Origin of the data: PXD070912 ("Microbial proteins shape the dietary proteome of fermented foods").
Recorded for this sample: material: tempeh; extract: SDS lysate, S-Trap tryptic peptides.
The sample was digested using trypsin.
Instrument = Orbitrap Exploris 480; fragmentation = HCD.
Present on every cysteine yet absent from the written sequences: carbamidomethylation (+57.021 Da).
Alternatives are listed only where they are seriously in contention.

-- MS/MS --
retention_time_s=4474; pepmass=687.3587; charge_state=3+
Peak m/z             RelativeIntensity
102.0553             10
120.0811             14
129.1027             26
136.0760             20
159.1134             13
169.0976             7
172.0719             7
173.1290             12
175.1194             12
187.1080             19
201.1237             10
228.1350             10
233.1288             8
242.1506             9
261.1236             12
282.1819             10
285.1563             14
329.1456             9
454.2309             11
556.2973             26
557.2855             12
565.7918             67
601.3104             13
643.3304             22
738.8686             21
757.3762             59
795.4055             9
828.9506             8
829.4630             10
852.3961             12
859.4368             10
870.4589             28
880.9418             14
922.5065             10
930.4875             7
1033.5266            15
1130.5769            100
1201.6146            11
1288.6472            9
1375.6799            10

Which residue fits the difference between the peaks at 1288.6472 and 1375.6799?
The residue mass of serine (S) is 87.0320, which matches the gap of 87.0327.

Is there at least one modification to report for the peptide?
No modifications to list.

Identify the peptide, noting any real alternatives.
VSIGNLTSSAPYINSPHFR (confidence 99%)

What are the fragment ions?
y9 (1130.5769), y9(2+) (565.7918), y6 (757.3762), y7 (870.4589), y4 (556.2973), y5 (643.3304), y13(2+) (738.8686), Imm-Y (136.0760), b2 (187.1080), y8 (1033.5266), Imm-F (120.0811), y16(2+) (880.9418), internal-IGN (285.1563), y10(2+) (601.3104), a2 (159.1134), internal-SI-28 (173.1290), y1 (175.1194), internal-PY (261.1236), y10 (1201.6146), b5-17 (454.2309), b3-18 (282.1819), y12 (1375.6799), internal-NL (228.1350), internal-SI (201.1237), y11 (1288.6472), y14(2+) (795.4055), internal-PY-28 (233.1288), internal-GN (172.0719), b2-18 (169.0976), b10 (930.4875)